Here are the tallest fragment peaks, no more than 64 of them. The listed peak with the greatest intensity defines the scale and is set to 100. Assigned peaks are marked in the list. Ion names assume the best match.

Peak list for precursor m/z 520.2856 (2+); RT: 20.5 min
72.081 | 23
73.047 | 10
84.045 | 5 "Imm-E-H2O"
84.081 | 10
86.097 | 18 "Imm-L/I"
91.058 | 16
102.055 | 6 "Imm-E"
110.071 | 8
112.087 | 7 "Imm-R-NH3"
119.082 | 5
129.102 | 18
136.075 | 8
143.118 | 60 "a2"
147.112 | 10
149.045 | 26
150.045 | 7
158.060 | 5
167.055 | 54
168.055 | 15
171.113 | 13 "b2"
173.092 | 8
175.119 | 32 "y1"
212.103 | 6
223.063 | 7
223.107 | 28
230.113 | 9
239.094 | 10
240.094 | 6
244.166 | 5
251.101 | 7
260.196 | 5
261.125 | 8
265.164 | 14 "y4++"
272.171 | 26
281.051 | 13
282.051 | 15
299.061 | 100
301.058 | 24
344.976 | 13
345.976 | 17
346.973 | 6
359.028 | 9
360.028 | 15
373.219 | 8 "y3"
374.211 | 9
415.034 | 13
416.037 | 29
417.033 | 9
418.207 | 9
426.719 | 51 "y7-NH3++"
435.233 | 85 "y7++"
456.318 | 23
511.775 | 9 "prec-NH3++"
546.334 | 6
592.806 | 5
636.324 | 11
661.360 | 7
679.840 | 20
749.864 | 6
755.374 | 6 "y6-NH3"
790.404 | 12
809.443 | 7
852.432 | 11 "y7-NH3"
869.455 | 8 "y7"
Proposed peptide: GIPNERPTR (90%)
Modifications: none
Share of listed intensity explained: 32%
Source protein: Enhancer of mRNA-decapping protein 3 (EDC3, Q96F86)
Species: Homo sapiens
Neutral mass: 1038.557 Da

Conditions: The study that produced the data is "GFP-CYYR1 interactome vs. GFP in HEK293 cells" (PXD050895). Source organism: Homo sapiens. Recorded for this sample: strain: HEK293; material: cell lysate; extract: GFP-Trap affinity pull-down. Proteins were proteolysed with trypsin. Precursors were fragmented using HCD; instrument: Q Exactive HF-X.